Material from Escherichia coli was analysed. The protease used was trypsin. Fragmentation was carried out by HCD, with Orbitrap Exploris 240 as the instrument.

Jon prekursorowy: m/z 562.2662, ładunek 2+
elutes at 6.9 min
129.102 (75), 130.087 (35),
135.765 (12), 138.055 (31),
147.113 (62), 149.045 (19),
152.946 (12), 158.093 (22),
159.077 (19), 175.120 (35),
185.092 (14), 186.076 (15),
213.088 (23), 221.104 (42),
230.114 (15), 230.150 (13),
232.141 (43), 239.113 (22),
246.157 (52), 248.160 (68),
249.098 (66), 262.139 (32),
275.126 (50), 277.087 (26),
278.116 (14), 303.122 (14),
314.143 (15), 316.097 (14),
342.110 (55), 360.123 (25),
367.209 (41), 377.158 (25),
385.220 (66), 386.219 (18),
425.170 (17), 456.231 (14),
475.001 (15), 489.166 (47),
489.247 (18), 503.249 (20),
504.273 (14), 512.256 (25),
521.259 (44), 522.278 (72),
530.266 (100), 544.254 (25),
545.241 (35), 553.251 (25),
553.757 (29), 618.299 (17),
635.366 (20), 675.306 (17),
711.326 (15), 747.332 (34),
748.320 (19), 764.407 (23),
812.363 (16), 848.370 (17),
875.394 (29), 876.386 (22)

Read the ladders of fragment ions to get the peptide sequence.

Neutral precursor mass: 1122.518 Da, from m/z 562.2662 at charge 2+.

With water plus a proton (19.018) as the starting point, the y ladder from the C-terminus reads:
y1 147.113: +128.095 = K
y2 248.160: +101.047 = T
y3 385.220: +137.060 = H
y4 522.278: +137.058 = H
y5 635.366: +113.088 = L/I
y6 764.407: +129.041 = E
How far from the last y ion to MH+? 359.12 = a gap that this step does not resolve

Starting from a proton (1.007), the b series reads from the N-terminus:
b2 213.088: +212.081 = perhaps D + P (order unknown)
b3 360.123: +147.035 = M(+15.99)
b4 489.166: +129.043 = E

From these steps alone: [212.081]M[+15.9949]ELHHTK. Each L may be isoleucine.

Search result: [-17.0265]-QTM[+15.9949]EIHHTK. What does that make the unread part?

[-17.0265]-QT weighs 212.080, for the gap of 212.081.
Calculated mass 1122.513 Da; observed 1122.518 Da.

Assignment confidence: 99%
Identified fragments:
* 129.102 = y1-H2O
* 130.087 = y1-NH3
* 147.113 = y1
* 185.092 = a2
* 213.088 = b2
* 230.150 = y2-H2O
* 248.160 = y2
* 342.110 = b3-H2O
* 360.123 = b3
* 367.209 = y3-H2O
* 385.220 = y3
* 425.170 = b4-CH4SO
* 489.166 = b4
* 504.273 = y4-H2O
* 522.278 = y4
* 530.266 = precursor-CH4SO^2+
* 553.757 = precursor-NH3^2+
* 635.366 = y5
* 764.407 = y6